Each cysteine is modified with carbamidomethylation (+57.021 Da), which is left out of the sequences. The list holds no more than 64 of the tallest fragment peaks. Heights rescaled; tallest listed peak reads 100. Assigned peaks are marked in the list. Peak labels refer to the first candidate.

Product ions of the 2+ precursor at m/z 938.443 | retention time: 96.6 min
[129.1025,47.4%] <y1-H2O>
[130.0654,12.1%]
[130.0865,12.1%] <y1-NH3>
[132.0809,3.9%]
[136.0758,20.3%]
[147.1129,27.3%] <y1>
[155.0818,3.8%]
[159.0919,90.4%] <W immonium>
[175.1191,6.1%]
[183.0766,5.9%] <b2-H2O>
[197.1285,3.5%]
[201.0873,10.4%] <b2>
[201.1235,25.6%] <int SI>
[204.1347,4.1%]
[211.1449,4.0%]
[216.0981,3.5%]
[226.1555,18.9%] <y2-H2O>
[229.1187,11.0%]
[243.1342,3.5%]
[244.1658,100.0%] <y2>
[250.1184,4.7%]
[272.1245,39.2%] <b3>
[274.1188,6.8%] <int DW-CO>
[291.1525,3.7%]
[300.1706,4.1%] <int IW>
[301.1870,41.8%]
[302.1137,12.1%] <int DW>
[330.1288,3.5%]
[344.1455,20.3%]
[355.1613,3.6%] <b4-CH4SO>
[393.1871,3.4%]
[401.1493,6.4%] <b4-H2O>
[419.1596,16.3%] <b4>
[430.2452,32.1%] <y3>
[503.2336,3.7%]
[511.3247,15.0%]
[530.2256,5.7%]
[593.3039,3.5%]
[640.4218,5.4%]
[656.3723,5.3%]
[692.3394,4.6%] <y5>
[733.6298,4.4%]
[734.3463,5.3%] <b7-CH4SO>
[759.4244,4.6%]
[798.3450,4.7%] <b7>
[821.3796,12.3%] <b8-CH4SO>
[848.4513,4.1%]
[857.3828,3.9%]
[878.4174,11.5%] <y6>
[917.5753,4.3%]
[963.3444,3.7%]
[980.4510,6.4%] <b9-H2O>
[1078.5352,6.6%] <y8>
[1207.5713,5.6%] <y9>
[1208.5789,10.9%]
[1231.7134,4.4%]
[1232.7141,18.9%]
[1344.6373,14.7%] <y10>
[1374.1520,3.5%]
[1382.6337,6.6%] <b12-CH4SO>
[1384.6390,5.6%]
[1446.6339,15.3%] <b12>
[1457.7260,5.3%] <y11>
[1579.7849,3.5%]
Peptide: [Acetyl]-SAAM[Oxidation]LHESIWFDWPK - 99%
Modified residues: acetylation on the N-terminus and oxidation on M4
Monoisotopic mass: 1874.8662 Da
Matched intensity: 68%
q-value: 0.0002
Residues whose order the peaks leave open: S1-A2, S8-I9, F11-D12
Probably co-isolated: DIDWLSDIYLKPLPGK, 2+, precursor 937.01. Ions: y2 (204.1347); b2 (229.1187); y3 (301.1870); b3 (344.1455); y5 (511.3247); b4 (530.2256)

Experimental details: The digest was prepared with trypsin. The experiment used Q Exactive as its mass spectrometer.